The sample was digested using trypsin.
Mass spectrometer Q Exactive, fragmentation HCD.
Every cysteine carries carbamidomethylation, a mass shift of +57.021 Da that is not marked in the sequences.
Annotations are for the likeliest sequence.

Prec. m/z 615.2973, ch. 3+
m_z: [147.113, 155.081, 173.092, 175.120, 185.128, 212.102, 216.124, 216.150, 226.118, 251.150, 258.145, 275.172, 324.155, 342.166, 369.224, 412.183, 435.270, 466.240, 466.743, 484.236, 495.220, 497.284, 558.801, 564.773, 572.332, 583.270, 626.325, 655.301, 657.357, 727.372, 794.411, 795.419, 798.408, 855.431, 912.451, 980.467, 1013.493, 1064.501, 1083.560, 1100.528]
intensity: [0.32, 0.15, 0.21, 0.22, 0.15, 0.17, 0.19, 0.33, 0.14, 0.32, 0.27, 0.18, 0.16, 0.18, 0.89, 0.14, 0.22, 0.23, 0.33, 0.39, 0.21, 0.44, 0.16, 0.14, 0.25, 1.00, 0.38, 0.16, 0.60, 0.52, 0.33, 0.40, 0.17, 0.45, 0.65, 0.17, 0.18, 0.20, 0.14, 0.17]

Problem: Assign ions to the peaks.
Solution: 369.224 (y3), 912.451 (y9), 727.372 (y6), 855.431 (y8), 497.284 (y4), 626.325 (y5), 175.120 (y1), 173.092 (a2), 1013.493 (y10), 1100.528 (y11), 798.408 (y7), 655.301 (b8-H2O), 412.183 (b5-H2O)

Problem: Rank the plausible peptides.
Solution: EAAGTTAAASTGGATEQPPR
Match confidence: 99%
Other possibilities: none found

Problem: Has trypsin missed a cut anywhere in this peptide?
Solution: None were missed.